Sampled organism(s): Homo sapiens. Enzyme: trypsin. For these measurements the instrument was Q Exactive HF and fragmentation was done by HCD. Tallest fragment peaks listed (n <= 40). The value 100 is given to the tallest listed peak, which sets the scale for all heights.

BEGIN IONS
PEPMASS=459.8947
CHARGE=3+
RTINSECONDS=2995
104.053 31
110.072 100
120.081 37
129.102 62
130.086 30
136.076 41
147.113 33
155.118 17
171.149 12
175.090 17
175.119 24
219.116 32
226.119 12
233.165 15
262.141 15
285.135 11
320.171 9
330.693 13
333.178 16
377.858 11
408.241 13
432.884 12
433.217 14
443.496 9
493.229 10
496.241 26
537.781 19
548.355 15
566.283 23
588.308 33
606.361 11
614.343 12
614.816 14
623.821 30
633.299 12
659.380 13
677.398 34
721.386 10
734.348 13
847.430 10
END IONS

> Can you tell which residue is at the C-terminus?
Lysine (K)

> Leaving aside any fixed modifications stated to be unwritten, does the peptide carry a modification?
Yes, record oxidation on M1.

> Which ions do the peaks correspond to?
- y_1 +K, 147.11
- y_2 +D, 262.14
- y_3 +A, 333.18
- y_4 +Y, 496.24
- y_5 +H, 633.30
- y_6 +T, 734.35
- y_7 +L, 847.43
- y_9²⁺ +HF, 566.28
- y_9³⁺, 377.86
- y_1-H2O, 129.10
- y_1-NH3, 130.09
- b_3-CH4SO, 320.17
- a_2, 219.12
- int HF, 285.14
- immonium M, 104.05
- immonium H, 110.07
- immonium F, 120.08
- immonium Y, 136.08

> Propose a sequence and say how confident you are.
M[Oxidation]VHFLTHYADK
Posterior probability: 0.99
Runners-up: n/a